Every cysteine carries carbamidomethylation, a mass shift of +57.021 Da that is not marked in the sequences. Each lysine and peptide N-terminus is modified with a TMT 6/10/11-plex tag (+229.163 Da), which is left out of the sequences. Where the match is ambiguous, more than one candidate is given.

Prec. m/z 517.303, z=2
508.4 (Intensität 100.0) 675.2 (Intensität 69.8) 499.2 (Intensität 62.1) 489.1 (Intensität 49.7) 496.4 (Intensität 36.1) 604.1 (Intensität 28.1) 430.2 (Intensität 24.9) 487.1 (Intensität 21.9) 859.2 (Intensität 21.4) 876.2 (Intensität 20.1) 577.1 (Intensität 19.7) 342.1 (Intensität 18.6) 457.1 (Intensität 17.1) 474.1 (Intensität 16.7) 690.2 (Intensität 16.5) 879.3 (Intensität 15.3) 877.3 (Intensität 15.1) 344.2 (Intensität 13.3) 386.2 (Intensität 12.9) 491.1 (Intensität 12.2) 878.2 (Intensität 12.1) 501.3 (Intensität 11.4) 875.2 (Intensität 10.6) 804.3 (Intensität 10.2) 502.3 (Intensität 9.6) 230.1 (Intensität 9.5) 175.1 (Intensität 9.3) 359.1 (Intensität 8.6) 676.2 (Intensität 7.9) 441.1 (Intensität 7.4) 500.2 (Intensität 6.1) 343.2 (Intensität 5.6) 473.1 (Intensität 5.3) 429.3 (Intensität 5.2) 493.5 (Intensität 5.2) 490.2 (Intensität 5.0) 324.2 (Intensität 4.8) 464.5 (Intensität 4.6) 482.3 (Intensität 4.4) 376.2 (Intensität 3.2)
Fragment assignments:
mz,ion
175.1,y1
359.1,y3
430.2,y4
577.1,y5
690.2,y6
344.2,b1
457.1,b2
604.1,b3
675.2,b4
859.2,b6
429.3,a2
508.4,prec-H2O++
676.2,b4 13C
Candidates:
* NLFAPSR (prob. 0.98)
Molecular formula: C44[13C]4H77N12[15N]O12 | Calculated mass: 1032.5919 Da | Intensity explained: 46% | Cleavages seen: 5 of 6 | From protein: Phosphatidate phosphatase LPIN2 (Lpin2, Q99PI5) | Residues: 793-799 | Residues the ladder does not order: P5-S6

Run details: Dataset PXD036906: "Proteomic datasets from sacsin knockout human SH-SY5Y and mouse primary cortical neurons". Organism(s): Mus musculus. Proteins were proteolysed with trypsin. Frag. method: CID. Expect fragment mass errors of up to 0.5 m/z.